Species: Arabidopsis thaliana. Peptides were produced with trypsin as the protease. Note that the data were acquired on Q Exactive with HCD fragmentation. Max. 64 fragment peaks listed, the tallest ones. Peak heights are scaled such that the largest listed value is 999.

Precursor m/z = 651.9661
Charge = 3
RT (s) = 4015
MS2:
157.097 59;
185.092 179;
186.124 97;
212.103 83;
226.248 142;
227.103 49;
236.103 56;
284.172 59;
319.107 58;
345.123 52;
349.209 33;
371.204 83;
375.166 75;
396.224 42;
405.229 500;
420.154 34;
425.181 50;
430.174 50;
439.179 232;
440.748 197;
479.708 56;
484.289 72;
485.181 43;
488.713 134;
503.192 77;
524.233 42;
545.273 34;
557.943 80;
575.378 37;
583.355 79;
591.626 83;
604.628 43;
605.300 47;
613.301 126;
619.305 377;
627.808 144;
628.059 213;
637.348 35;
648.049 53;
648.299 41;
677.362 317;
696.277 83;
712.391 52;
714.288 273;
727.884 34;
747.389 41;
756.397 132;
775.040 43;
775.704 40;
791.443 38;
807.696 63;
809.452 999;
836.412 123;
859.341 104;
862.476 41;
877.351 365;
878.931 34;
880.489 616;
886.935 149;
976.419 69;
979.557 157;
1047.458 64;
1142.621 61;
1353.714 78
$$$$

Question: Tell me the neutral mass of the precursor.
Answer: Using (m/z − 1.00728) × 3, the mass is 1952.876 Da.

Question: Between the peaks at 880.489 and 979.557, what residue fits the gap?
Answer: The distance between the peaks is 99.068, which fits the residue mass of valine (V), 99.068.

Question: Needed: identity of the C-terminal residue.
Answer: K, lysine.

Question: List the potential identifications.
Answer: T[+79.9663]TC[+57.0215]GTPNYVAPEVLSHK
Est. probability: 0.95

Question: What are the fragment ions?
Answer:
* 284.172 = y(2)
* 371.204 = y(3)
* 484.289 = y(4)
* 583.355 = y(5)
* 809.452 = y(7)
* 405.229 = y(7)²⁺
* 880.489 = y(8)
* 440.748 = y(8)²⁺
* 979.557 = y(9)
* 1142.621 = y(10)
* 1353.714 = y(12)
* 677.362 = y(12)²⁺
* 727.884 = y(13)²⁺
* 756.397 = y(14)²⁺
* 836.412 = y(15)²⁺
* 557.943 = y(15)³⁺
* 886.935 = y(16)²⁺
* 591.626 = y(16)³⁺
* 791.443 = y(7)-H2O
* 396.224 = y(7)-H2O²⁺
* 862.476 = y(8)-H2O
* 747.389 = y(14)-H2O²⁺
* 185.092 = b(2)-H3PO4
* 345.123 = b(3)-H3PO4
* 503.192 = b(5)-H3PO4
* 714.288 = b(7)-H3PO4
* 877.351 = b(8)-H3PO4
* 976.419 = b(9)-H3PO4
* 1047.458 = b(10)-H3PO4
* 619.305 = precursor-H3PO4³⁺
* 212.103 = int PN
* 227.103 = int PE
* 319.107 = int TC[+57.0215]G
* 375.166 = int PNY
* 420.154 = int TC[+57.0215]GT
* 545.273 = int PNYVA